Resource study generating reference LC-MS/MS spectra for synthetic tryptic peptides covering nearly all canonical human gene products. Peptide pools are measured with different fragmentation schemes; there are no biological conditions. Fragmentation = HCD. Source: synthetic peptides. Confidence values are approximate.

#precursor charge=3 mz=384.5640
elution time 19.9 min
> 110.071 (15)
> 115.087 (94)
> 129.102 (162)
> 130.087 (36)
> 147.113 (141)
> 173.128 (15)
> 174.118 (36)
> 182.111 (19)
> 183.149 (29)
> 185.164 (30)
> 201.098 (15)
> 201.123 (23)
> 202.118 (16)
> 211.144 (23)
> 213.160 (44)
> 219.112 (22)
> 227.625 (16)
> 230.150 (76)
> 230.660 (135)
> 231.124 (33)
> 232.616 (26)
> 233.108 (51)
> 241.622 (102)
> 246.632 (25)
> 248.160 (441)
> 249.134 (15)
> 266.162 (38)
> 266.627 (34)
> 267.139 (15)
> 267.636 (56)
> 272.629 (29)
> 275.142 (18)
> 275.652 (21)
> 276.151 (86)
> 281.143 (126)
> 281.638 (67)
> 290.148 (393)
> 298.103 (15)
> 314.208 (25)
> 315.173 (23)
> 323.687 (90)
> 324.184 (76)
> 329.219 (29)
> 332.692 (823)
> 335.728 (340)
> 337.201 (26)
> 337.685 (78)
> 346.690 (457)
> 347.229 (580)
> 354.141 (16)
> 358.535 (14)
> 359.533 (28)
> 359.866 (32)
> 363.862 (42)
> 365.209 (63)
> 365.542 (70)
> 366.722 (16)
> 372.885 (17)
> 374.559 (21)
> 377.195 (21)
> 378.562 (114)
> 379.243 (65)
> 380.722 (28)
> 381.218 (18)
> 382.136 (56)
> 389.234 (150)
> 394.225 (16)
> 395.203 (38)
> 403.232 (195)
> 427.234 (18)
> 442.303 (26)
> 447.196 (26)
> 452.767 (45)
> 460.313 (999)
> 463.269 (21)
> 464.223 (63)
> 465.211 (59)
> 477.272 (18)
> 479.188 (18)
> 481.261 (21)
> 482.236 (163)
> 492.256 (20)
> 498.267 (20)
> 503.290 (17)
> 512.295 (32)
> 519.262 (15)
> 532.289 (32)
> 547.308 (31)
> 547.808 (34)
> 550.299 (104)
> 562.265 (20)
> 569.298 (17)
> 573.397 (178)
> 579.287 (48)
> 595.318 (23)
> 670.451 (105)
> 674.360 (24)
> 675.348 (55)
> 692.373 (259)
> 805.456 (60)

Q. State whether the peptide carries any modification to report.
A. Negative.

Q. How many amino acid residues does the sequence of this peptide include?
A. 10 amino acid residues.

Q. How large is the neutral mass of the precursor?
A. 1150.670 Da, from (m/z − 1.00728) × 3.

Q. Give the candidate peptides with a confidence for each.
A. KHESPLLVTK
P(correct): 99%

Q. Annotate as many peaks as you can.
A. imm(H) 110.071; y1-H2O 129.102; y1-NH3 130.087; y1 147.113; internal-VT-CO 173.128; y3²⁺ 174.118; internal-PL-CO 183.149; internal-LV-CO 185.164; internal-VT 201.123; internal-PL 211.144; internal-LV 213.160; y2-H2O 230.150; y4²⁺ 230.660; b4-H2O²⁺ 232.616; b4-NH3²⁺ 233.108; b4²⁺ 241.622; y2 248.160; b2-NH3 249.134; b2 266.162; b5-H2O²⁺ 281.143; b5²⁺ 290.148; internal-LVT 314.208; y3-H2O 329.219; y6²⁺ 335.728; b6-H2O²⁺ 337.685; b6²⁺ 346.690; y3 347.229; internal-HES 354.141; b3-H2O 377.195; p-H2O³⁺ 378.562; y7²⁺ 379.243; b7-H2O²⁺ 394.225; b3 395.203; b7²⁺ 403.232; y4-H2O 442.303; b8²⁺ 452.767; y4 460.313; b4-H2O 464.223; b4-NH3 465.211; b4 482.236; b9²⁺ 503.290; y9²⁺ 512.295; b5-NH3 562.265; y5 573.397; b5 579.287; y6 670.451; b6-H2O 674.360; b6-NH3 675.348; b6 692.373; b7 805.456

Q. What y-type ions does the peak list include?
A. y1, y2, y3, y4, y5, y6, y7 and y9.

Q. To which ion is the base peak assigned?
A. m/z 460.313: y4, the last 4 residues (LVTK), charge 1+.